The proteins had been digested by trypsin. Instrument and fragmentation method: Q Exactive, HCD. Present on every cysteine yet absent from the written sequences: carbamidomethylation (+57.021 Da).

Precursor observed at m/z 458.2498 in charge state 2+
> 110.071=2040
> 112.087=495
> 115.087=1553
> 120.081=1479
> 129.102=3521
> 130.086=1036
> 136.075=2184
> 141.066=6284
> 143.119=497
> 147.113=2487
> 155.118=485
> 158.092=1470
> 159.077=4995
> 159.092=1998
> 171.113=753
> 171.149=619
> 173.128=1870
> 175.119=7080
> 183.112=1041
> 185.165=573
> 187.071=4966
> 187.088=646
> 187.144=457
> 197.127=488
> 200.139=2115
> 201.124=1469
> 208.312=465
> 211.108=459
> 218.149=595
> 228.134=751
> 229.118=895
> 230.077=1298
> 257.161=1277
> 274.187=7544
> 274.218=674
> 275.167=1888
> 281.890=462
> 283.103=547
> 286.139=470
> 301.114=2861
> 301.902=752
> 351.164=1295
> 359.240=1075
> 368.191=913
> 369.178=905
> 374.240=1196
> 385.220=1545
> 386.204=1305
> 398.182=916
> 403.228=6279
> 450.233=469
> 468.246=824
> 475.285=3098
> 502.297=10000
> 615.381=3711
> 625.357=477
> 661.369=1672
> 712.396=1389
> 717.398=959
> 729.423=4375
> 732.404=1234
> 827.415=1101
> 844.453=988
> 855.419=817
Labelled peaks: 502.297 y4 | 274.187 y2 | 175.119 y1 | 403.228 y3 | 159.077 a2 | 187.071 b2 | 729.423 y6 | 615.381 y5 | 301.114 b3 | 200.139 int(NL-CO) | 385.220 y3-H2O | 158.092 y1-NH3 | 201.124 int(VE-CO) | 712.396 y6-NH3 | 386.204 y3-NH3 | 230.077 int(DN) | 257.161 y2-NH3 | 844.453 y7 | 229.118 int(VE) | 228.134 int(NL) | 283.103 b3-H2O | 112.087 R-NH3 immonium | 211.108 int(VE-H2O)
Peptide call: ADNLVEVR (0.99)
Mods: none
Mass error: +3.2 ppm
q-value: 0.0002